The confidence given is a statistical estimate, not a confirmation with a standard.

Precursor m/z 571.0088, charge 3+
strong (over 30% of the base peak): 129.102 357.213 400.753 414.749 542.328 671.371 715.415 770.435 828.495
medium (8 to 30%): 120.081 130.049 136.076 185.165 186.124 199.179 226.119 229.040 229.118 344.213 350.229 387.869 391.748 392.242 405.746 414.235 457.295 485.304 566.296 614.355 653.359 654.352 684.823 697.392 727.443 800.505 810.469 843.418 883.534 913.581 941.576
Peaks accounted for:
186.124  internal GK
226.119  internal PQ
229.118  internal VE
357.213  y3
405.746  b7-H2O^2
414.235  internal VEGK
414.749  b7^2
485.304  y4
542.328  y5
614.355  b5
653.359  y6-H2O
654.352  y6-NH3
671.371  y6
697.392  b6-H2O
715.415  b6
770.435  y7
810.469  b7-H2O
828.495  b7
883.534  y8
913.581  a8
941.576  b8
Ranking:
  KRESLTLIVEGKPQI, probability 99%
Modified residues: none
Elemental formula: C76H135N21O23
Theoretical neutral mass: 1710.0040 Da
Precursor mass error: +0.4 ppm
Explained intensity: 66%
Organism: Homo sapiens

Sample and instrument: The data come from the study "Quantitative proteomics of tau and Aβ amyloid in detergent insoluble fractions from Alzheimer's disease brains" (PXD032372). The specimen is from Homo sapiens. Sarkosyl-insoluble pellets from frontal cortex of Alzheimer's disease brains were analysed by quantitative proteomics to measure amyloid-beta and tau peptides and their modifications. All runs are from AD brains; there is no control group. Digested with Lys-N. The instrument in this experiment was Orbitrap Eclipse; ions were fragmented by HCD.